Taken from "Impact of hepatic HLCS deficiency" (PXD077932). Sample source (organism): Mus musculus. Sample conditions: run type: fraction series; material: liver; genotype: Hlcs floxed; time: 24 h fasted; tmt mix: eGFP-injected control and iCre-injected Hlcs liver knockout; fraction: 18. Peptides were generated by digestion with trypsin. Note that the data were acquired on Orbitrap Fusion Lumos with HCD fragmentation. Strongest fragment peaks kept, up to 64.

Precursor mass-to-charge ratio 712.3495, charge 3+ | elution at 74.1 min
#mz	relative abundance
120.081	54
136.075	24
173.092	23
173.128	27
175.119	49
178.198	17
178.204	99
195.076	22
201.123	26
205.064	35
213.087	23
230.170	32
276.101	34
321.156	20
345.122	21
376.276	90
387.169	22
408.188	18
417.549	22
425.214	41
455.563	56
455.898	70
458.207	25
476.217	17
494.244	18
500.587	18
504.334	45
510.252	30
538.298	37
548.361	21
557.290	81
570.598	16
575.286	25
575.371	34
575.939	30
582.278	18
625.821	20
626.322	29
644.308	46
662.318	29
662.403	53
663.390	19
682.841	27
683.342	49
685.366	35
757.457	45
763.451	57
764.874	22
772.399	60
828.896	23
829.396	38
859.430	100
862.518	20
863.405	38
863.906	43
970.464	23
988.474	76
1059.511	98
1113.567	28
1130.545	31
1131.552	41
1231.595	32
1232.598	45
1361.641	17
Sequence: M[+15.9949]GASLVSIETAAESSFLSYR
Confidence: 99%
Also possible: n/a
Mods: oxidation on M1
Chemical formula: C92H147N23O33S
Calculated monoisotopic mass: 2134.0252 Da
Precursor error: +0.7 ppm
Bonds covered: 15 of 19
Neutral mass: 2134.027 Da
Order taken from the database: M1-G2, S4-L5, I8-E9, S18-Y19
Peaks accounted for: 175.119 y1, 425.214 y3, 538.298 y4, 685.366 y5, 772.399 y6, 859.430 y7, 988.474 y8, 1059.511 y9, 1130.545 y10, 1231.595 y11, 205.064 b2, 276.101 b3, 476.217 b5, 575.286 b6, 662.318 b7, 321.156 y2-NH3, 408.188 y3-NH3, 970.464 y8-H2O, 345.122 b4-H2O, 458.207 b5-H2O, 644.308 b7-H2O, 120.081 immonium F, 136.075 immonium Y, 1131.552 y10 isotope, 1232.598 y11 isotope